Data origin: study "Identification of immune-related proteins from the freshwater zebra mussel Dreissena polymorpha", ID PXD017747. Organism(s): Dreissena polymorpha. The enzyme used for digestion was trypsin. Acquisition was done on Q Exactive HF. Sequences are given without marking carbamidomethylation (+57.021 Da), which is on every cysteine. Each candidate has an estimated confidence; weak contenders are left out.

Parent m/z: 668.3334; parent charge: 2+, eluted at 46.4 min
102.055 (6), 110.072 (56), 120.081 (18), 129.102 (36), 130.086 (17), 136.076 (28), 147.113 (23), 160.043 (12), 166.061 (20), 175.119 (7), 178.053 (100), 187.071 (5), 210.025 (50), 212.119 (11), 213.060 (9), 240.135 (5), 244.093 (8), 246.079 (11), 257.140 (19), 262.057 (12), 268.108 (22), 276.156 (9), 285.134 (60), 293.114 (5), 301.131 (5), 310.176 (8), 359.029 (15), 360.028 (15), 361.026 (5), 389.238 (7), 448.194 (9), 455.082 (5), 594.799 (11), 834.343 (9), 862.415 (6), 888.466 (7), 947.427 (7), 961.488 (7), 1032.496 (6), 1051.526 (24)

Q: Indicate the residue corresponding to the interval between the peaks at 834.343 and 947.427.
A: A residue mass of 113.084, that of leucine or isoleucine (L/I), matches the observed gap of 113.084.

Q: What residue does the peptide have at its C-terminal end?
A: Lysine [K].

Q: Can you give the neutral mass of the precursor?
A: It comes to 1334.652 Da, via (m/z − 1.00728) × 2.

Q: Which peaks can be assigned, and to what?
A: 147.113 (y1 +K); 276.156 (y2 +E); 389.238 (y3 +L); 888.466 (y7); 1051.526 (y8 +Y); 594.799 (y9++ +H); 285.134 (b2 +FH); 448.194 (b3 +Y); 834.343 (b6 +EEQ); 947.427 (b7 +L); 129.102 (y1-H2O); 130.086 (y1-NH3); 257.140 (a2); 293.114 (int. YE); 301.131 (int. HY); 102.055 (imm(E)); 110.072 (imm(H)); 120.081 (imm(F)); 136.076 (imm(Y))

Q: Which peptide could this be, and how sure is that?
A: FHYEEQLLEK (0.99)

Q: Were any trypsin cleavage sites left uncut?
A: Zero missed sites.